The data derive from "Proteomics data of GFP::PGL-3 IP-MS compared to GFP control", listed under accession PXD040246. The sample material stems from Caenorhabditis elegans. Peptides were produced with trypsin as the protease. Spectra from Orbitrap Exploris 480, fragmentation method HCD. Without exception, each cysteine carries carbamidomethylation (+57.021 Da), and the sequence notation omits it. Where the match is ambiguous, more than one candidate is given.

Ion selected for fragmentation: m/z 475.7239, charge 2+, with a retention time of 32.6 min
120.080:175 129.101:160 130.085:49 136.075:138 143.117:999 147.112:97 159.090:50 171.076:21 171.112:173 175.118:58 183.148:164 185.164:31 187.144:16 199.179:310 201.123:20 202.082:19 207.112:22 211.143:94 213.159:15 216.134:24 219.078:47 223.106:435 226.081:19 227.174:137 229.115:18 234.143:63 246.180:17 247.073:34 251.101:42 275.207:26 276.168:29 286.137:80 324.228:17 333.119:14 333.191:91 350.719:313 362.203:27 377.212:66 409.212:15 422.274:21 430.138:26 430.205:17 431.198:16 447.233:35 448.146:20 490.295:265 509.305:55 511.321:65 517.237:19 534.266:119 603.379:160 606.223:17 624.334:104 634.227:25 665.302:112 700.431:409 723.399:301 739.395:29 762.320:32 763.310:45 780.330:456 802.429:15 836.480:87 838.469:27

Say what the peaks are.
147.11	y1
333.19	y2
447.23	y3
534.27	y4
665.30	y5
780.33	y6
171.11	b2
286.14	b3
129.10	y1-H2O
130.09	y1-NH3
430.21	y3-NH3
517.24	y4-NH3
762.32	y6-H2O
763.31	y6-NH3
143.12	a2
333.12	MSN internal
448.15	DMSN internal
159.09	immonium W

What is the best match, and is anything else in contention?
1. GIDMSNWK | 99%